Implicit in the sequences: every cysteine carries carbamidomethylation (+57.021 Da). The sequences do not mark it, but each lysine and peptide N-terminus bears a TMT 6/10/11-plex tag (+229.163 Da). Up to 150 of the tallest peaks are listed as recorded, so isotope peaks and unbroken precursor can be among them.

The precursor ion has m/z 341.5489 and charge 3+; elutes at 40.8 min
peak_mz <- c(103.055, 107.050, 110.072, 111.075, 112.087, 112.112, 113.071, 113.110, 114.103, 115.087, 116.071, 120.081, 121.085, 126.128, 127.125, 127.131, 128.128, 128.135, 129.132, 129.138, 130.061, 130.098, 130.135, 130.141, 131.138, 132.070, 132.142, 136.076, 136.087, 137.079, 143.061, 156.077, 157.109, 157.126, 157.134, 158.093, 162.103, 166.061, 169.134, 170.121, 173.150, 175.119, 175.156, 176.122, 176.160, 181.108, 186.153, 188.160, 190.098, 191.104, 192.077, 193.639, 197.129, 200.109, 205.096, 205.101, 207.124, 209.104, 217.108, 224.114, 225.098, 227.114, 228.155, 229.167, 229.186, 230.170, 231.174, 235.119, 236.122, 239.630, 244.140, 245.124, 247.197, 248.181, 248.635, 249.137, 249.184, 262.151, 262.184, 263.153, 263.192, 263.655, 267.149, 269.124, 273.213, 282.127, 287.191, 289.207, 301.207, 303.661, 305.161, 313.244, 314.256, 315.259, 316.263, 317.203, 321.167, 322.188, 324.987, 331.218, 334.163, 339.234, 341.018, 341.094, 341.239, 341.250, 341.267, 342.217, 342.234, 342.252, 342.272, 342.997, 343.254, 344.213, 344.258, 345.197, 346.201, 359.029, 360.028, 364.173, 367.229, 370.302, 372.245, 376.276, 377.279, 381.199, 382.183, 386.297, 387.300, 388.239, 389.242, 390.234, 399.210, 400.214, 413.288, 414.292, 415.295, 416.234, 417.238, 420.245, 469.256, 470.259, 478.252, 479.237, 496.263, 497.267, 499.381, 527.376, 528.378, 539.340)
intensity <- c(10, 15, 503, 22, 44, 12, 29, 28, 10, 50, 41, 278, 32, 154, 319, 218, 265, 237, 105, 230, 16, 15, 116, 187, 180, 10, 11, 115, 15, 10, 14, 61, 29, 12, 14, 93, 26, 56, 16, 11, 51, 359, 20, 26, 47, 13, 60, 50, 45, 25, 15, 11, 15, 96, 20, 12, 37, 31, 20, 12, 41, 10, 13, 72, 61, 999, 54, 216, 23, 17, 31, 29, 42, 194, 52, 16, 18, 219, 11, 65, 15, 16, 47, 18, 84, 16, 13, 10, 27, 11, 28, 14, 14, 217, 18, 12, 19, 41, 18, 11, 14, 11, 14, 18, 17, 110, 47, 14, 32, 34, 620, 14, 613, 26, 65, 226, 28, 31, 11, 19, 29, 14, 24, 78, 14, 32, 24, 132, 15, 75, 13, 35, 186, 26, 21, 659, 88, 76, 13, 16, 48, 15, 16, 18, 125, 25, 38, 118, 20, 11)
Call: LALPHSR
Confidence in the match: 0.99
Matched intensity: 66% | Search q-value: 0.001 | Stretches of unproven order: none
Matched peaks: y1 (175.119) | y2 (262.151) | y3 (399.210) | y3^2 (200.109) | y4 (496.263) | y4^2 (248.635) | b1 (343.254) | b2 (414.292) | b3 (527.376) | y1-H2O (157.109) | y1-NH3 (158.093) | y2-H2O (244.140) | y2-NH3 (245.124) | y3-H2O (381.199) | y3-NH3 (382.183) | y3-H2O^2 (191.104) | y4-H2O (478.252) | y4-NH3 (479.237) | y4-H2O^2 (239.630) | b5-H2O^2 (372.245) | a1 (315.259) | a2 (386.297) | a3 (499.381) | int(PH-CO) (207.124) | int(HS) (225.098) | int(PH) (235.119) | imm. H (110.072) | imm. R-NH3 (112.087) | whole tag (230.170) | tag reporter (126.128) | tag reporter (127.125) | tag reporter (127.131) | tag reporter (128.128) | tag reporter (128.135) | tag reporter (129.132) | tag reporter (129.138) | tag reporter (130.135) | tag reporter (130.141) | tag reporter (131.138) | imm. H+i (111.075) | tag reporter+i (132.142) | y1+i (176.122) | whole tag+i (231.174) | int(PH)+i (236.122) | y4^2+i (249.137) | y2+i (263.153) | a1+i (316.263) | b1+i (344.258) | a2+i (387.300) | y3+i (400.214) | b2+i (415.295) | y4+i (497.267) | b3+i (528.378)

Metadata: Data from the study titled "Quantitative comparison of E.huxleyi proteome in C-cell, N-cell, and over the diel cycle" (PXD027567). Biological source: Emiliania huxleyi. Protease used: trypsin. Instrument: Q Exactive HF (fragmentation by HCD).